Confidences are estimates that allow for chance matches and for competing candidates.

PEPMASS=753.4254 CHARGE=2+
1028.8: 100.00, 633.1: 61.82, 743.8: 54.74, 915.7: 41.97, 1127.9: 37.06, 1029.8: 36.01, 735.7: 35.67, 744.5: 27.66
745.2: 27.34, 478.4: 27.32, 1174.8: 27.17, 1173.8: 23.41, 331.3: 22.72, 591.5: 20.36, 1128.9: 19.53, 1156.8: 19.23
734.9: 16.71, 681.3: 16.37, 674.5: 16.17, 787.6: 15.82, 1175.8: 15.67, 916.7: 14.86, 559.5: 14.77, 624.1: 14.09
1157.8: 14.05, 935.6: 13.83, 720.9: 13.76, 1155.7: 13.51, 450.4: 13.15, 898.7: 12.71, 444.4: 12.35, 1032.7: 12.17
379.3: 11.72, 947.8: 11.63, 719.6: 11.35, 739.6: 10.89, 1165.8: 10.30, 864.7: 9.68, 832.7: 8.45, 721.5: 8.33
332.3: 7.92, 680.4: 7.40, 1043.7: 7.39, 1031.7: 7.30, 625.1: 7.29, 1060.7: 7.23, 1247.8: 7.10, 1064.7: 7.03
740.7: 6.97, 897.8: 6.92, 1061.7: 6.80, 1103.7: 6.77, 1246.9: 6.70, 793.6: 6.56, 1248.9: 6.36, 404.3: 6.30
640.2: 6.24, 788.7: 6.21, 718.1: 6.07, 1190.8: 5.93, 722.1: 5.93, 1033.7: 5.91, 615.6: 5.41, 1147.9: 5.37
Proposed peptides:
1. AGIHVIQIDEAALR (0.99)
Modified residues: none; Formula: C66H112N20O20; Theoretical neutral mass: 1504.8362 Da; Mass error: +0.0 ppm; Explained intensity: 53%; Bond coverage: 9 of 13; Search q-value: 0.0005; Measured neutral mass: 1504.836 Da
Matched peaks:
- y9, 1028.8
- y11^2+, 633.1
- y8, 915.7
- y10, 1127.9
- y9 M+1, 1029.8
- precursor-18^2+, 744.5
- b5, 478.4
- b6, 591.5
- y10 M+1, 1128.9
- y6, 674.5
- y7, 787.6
- y8 M+1, 916.7
- y5, 559.5
- y11-18^2+, 624.1
- a5, 450.4
- b4, 379.3
- b9, 947.8
- b7, 719.6
- b8, 832.7
- y11-17, 1247.8
- y8-18, 897.8
- y11-18, 1246.9
- y11-17 M+1, 1248.9
- y7 M+1, 788.7
- y13^2+, 718.1
- a12, 1190.8
- b11, 1147.9

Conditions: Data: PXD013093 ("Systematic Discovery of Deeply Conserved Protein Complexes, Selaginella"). Sample from Selaginella moellendorffii. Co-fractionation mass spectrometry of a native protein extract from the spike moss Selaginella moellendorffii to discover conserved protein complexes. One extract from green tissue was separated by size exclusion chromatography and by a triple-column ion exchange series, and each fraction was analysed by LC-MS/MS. Digestion enzyme: trypsin. The spectra were recorded on Orbitrap Fusion Lumos. Fragments were measured at unit resolution, so match them within 0.5 m/z.